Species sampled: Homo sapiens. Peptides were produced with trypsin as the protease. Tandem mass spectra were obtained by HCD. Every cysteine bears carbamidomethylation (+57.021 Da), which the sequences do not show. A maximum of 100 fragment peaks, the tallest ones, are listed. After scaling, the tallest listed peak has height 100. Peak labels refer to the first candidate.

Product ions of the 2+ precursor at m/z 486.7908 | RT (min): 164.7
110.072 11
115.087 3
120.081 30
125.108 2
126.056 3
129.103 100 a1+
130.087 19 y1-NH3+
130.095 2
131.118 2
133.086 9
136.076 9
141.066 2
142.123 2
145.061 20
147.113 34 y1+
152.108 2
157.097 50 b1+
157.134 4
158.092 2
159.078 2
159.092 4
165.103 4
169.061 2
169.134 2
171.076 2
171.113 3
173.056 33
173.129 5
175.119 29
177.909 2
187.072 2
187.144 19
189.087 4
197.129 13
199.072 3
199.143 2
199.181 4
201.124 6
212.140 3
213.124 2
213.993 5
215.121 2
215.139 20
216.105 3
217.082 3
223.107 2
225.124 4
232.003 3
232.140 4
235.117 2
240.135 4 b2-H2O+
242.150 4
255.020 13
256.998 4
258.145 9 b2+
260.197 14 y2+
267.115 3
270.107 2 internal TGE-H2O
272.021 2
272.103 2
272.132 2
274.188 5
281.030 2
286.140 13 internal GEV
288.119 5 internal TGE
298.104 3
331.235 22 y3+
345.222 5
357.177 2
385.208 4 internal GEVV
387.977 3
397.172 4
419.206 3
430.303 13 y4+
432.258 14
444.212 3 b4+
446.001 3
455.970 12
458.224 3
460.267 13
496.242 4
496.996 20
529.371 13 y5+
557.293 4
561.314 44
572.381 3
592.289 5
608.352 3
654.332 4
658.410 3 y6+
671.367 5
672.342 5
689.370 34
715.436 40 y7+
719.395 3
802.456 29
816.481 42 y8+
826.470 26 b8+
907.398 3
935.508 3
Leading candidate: (carb)-LTGEVVALK (prob. 0.99)
Elemental formula: C43H77N11O14; Calculated mass: 971.5651 Da; Share of listed intensity explained: 42%; Bond coverage: 8 of 8; Protein: Cyclin-dependent kinase 2 (CDK2, P24941); Position in protein: 25-33; Protein's organism: Homo sapiens; Neutral mass: 971.567 Da